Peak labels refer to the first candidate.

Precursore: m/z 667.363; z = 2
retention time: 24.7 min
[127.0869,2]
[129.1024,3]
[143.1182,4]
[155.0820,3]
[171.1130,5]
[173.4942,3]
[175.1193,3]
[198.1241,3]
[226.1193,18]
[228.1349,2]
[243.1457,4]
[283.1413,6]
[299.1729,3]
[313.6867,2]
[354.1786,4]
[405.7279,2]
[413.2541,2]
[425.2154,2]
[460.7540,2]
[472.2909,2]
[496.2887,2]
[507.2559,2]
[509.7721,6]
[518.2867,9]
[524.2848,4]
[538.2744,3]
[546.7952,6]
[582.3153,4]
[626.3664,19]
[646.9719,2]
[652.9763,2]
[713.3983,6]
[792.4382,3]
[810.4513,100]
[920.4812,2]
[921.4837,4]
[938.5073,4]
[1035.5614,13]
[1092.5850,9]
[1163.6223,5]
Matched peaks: [(175.1193, "y_1 +R"), (472.2909, "y_4 +PSL"), (626.3664, "y_6 +PG"), (713.3983, "y_7 +S"), (810.4513, "y_8 +P"), (405.7279, "y_8^2+"), (938.5073, "y_9 +Q"), (1035.5614, "y_10 +P"), (518.2867, "y_10^2+"), (1092.5850, "y_11 +G"), (546.7952, "y_11^2+"), (1163.6223, "y_12 +A"), (582.3153, "y_12^2+"), (171.1130, "b_2 +VA"), (299.1729, "b_4 +AG"), (524.2848, "b_6 +PQ"), (792.4382, "y_8-H2O"), (921.4837, "y_9-NH3"), (460.7540, "y_9-H2O^2+"), (509.7721, "y_10-NH3^2+"), (507.2559, "b_6-NH3"), (143.1182, "a_2"), (496.2887, "a_6"), (127.0869, "int(GP-CO)"), (155.0820, "int(GP)"), (198.1241, "int(PQ-CO)"), (226.1193, "int(PQ)"), (283.1413, "int(GPQ)"), (354.1786, "int(AGPQ)")]
Suggested sequence: VAAGPQPSPGPSLR (confidence 99%)
Monoisotopic mass: 1332.7150 Da
Precursor neutral mass: 1332.711 Da
Stretches of unproven order: V1-A2, P9-G10, P11-L13

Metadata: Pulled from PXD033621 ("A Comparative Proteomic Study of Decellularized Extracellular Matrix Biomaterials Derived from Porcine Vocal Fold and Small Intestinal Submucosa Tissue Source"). Origin (species): Sus scrofa. Conditions of this sample: material: vocal fold; treatment: decellularized. The protease used was trypsin. The peptides were measured on Orbitrap Fusion.